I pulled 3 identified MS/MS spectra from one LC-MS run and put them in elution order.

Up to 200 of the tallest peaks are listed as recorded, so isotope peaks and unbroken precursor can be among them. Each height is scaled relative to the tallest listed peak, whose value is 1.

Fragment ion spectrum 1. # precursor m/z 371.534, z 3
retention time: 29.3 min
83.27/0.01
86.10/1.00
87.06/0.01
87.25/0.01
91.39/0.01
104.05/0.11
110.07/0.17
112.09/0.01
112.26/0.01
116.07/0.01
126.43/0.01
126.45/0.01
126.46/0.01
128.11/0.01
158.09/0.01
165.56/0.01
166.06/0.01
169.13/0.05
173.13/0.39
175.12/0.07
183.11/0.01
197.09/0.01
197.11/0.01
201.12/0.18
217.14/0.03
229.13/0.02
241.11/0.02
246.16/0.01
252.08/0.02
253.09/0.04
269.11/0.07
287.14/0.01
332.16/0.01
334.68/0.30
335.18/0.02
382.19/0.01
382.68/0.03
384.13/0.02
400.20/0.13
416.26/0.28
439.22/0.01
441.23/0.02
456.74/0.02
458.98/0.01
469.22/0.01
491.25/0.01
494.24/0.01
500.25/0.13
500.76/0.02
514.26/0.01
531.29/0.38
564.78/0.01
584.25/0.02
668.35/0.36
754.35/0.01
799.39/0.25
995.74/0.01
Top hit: ISLMHDGLAR
Probability: 0.99
Bonds covered: 8 of 9
Protein: 40S ribosomal protein S12 (SMACR_02194, A0A8S8ZUY9)
Species: Sordaria macrospora
Identified fragments:
y1: 175.12
y2: 246.16
y4: 416.26
y5: 531.29
y6: 668.35
y6(2+): 334.68
y7: 799.39
y7(2+): 400.20
y8(2+): 456.74
y9(2+): 500.25
b2: 201.12
y1-NH3: 158.09
y2-NH3: 229.13
y5-NH3: 514.26
y9-H2O(2+): 491.25
b2-H2O: 183.11
a2: 173.13
internal MH-CO: 241.11
internal HD: 253.09
internal MH: 269.11
internal LMH: 382.19
internal MHD: 384.13
internal SLMH: 469.22
imm. L/I: 86.10
imm. M: 104.05
imm. H: 110.07
imm. R-NH3: 112.09
y6(2+) iso1: 335.18
y9(2+) iso1: 500.76

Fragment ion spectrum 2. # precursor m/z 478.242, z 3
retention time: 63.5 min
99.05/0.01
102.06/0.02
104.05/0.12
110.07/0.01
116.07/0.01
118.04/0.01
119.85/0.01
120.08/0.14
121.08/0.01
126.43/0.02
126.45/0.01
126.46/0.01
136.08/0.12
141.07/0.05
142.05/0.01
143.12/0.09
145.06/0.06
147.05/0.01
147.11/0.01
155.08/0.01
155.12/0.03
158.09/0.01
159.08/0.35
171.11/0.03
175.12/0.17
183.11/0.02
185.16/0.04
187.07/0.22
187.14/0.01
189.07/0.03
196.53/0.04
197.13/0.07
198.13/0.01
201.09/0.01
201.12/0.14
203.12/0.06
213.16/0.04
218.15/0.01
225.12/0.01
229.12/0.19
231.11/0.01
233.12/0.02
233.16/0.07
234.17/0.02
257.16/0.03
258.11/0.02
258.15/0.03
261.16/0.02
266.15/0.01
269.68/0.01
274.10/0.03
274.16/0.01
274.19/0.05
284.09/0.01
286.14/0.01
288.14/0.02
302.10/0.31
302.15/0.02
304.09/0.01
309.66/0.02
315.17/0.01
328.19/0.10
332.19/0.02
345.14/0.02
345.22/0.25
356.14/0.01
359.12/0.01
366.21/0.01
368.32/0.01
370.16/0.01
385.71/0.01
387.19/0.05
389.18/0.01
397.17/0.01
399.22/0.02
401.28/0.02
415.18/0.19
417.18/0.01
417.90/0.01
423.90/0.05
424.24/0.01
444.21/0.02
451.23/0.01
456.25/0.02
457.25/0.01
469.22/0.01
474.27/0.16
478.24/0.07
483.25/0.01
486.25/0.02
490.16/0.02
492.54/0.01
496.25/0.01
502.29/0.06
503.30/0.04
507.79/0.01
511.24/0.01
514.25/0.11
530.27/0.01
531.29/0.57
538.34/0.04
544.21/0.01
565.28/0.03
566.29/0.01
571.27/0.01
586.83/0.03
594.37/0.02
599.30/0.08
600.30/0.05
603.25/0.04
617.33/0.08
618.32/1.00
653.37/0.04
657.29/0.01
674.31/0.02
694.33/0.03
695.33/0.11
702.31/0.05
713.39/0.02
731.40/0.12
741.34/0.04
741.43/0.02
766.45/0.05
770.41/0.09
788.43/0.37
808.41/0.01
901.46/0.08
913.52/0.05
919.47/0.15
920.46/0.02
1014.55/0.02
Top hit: DADLVMGLSGEAVR
Probability: 0.99
Bonds covered: 12 of 13
Protein: 5-oxoprolinase (SMACR_03136, A0A8S8ZXX1)
Species: Sordaria macrospora
Identified fragments:
y1: 175.12
y2: 274.19
y3: 345.22
y4: 474.27
y5: 531.29
y5(2+): 266.15
y6: 618.32
y6(2+): 309.66
y7: 731.40
y7(2+): 366.21
y8: 788.43
y9: 919.47
b2: 187.07
b3: 302.10
b4: 415.18
b5: 514.25
b7: 702.31
y1-NH3: 158.09
y2-NH3: 257.16
y7-H2O: 713.39
y8-H2O: 770.41
y8-H2O(2+): 385.71
y9-H2O: 901.46
b3-H2O: 284.09
b4-H2O: 397.17
a2: 159.08
a3: 274.10
a4: 387.19
p(3+): 478.24
internal GL-CO: 143.12
internal SG: 145.06
internal GL: 171.11
internal LS-H2O: 183.11
internal LV-CO: 185.16
internal MG: 189.07
internal EA: 201.09
internal LS: 201.12
internal VM-CO: 203.12
internal LV: 213.16
internal DL: 229.12
internal VM: 231.11
internal GLS: 258.15
internal VMG: 288.14
internal MGL: 302.15
internal GLSG: 315.17
internal DLV: 328.19
internal SGEA: 345.14
internal MGLS: 389.18
internal ADLV: 399.22
imm. E: 102.06
imm. M: 104.05
Probable second peptide in the scan: YPGTTFIDHLLR, charge 3, m/z 478.26; its peaks: y3 401.28, y4 538.34, y5 653.37, y7 913.52

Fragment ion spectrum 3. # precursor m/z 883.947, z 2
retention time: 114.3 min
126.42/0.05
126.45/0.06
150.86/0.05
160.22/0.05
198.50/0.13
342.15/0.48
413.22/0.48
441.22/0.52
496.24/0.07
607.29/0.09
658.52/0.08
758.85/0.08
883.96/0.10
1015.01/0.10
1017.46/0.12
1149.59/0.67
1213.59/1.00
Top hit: (pyro)-QVMVIPVGM(ox)GFLDYAK
Probability: 0.90
Bonds covered: 5 of 15
Protein: threonine--tRNA ligase (SMACR_03505, A0A8S8ZFC1)
Species: Sordaria macrospora
Identified fragments:
y4: 496.24
y9: 1017.46
y11: 1213.59
y11(2+): 607.29
b3: 342.15
b4: 441.22
y11-CH4SO: 1149.59

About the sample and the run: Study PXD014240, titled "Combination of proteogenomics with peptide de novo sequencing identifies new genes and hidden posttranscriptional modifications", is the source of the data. Sample organism: Sordaria macrospora. Proteogenomics study refining the genome annotation of the model fungus Sordaria macrospora by combining database searches, six-frame translation and de novo peptide sequencing. Wild-type mycelium was grown in different media (BMM, CM, SWG) and for different times (2 to 7 days) to cover developmental and physiological states, including detection of A-to-I RNA editing events. Conditions of this sample: strain: R19027 (wild type); genotype: wild type; genome: PRJNA391581; material: mycelium; time: 7 days; medium: BMM liquid medium; method: trypsin digestion, pH 8. The digesting enzyme was trypsin.